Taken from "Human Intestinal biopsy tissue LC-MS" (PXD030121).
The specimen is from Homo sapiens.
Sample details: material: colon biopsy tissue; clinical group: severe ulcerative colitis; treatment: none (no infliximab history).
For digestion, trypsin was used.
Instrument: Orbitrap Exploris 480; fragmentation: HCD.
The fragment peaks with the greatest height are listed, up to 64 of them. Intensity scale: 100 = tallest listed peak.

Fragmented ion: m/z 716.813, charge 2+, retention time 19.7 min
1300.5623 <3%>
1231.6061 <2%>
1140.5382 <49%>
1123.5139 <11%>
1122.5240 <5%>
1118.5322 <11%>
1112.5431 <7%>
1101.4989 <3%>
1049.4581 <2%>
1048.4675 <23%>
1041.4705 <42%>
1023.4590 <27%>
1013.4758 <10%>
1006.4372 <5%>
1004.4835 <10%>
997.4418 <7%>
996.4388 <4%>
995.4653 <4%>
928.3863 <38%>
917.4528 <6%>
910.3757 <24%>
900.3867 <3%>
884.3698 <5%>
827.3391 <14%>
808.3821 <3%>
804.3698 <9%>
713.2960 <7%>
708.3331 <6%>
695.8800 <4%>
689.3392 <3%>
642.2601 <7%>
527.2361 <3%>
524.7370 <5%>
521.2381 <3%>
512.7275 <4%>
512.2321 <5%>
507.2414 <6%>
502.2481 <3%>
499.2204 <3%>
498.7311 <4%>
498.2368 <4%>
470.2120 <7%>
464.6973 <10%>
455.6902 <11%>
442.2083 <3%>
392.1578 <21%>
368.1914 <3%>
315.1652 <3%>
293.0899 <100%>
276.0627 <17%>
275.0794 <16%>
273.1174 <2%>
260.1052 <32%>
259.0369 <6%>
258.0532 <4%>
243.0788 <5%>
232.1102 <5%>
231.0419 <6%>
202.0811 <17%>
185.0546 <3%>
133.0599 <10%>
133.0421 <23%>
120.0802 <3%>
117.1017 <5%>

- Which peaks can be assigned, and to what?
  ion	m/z
y1 +N	133.0599
y2 +C(cam)	293.0899
y3 +V	392.1578
b4	470.2120
b5 +G	527.2361
b6 +D	642.2601
b7 +A	713.2960
b8 +N	827.3391
b9 +T	928.3863
b9^2	464.6973
b10 +I	1041.4705
b10^2	521.2381
b11 +V	1140.5382
b12 +C(cam)	1300.5623
y2-18	275.0794
y2-17	276.0627
b9-18	910.3757
b9-18^2	455.6902
b10-18	1023.4590
b10-18^2	512.2321
b10-17^2	512.7275
b11-18	1122.5240
b11-17	1123.5139
a9	900.3867
a10	1013.4758
a11	1112.5431
VC(cam)-28 internal	232.1102
VC(cam) internal	260.1052
imm F	120.0802
imm C(cam)	133.0421

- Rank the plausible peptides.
    FNAHGDANTIVC(cam)N: 99%

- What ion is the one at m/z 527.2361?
  Peak m/z 527.2361 -> b5: the first 5 residues (FNAHG), charge 1+.

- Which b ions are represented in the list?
  b4, b5, b6, b7, b8, b9, b10, b11 and b12.

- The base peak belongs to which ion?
  m/z: 293.0899 | Ion: y2 | Description: the last 2 residues (CN), charge 1+